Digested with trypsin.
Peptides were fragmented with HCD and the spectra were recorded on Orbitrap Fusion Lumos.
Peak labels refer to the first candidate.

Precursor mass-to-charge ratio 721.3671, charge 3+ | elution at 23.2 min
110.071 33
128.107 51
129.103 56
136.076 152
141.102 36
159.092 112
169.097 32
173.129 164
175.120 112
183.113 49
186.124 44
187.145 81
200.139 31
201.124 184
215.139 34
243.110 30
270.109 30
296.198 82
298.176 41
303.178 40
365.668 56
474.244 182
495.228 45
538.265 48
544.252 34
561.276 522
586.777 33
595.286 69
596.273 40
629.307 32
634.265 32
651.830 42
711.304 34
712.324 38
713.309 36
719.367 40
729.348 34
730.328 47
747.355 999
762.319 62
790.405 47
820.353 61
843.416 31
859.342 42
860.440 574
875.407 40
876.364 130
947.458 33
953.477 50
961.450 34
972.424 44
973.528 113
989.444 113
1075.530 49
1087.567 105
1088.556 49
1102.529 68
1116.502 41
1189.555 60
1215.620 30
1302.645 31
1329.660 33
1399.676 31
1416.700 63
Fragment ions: 159.092 -> Imm-W, 173.129 -> a2, 175.120 -> y1, 183.113 -> b2-18, 187.145 -> internal TI-28, 201.124 -> b2, 215.139 -> internal TI, 243.110 -> internal NQ, 296.198 -> b3-18, 303.178 -> y2, 365.668 -> y6-17^2, 474.244 -> y4, 538.265 -> b9^2, 544.252 -> y5-17, 561.276 -> b5, 586.777 -> b10-17^2, 595.286 -> b10^2, 651.830 -> b11^2, 730.328 -> y6-17, 747.355 -> y6, 843.416 -> y7-17, 860.440 -> y7, 947.458 -> b8, 973.528 -> y8, 1075.530 -> b9, 1087.567 -> y9, 1189.555 -> b10, 1215.620 -> y10, 1302.645 -> b11, 1329.660 -> y11, 1399.676 -> y12-17, 1416.700 -> y12
Sequences that fit:
1) VTISC(cam)K(cam)SNQNLLWSGNQR (prob. 75%)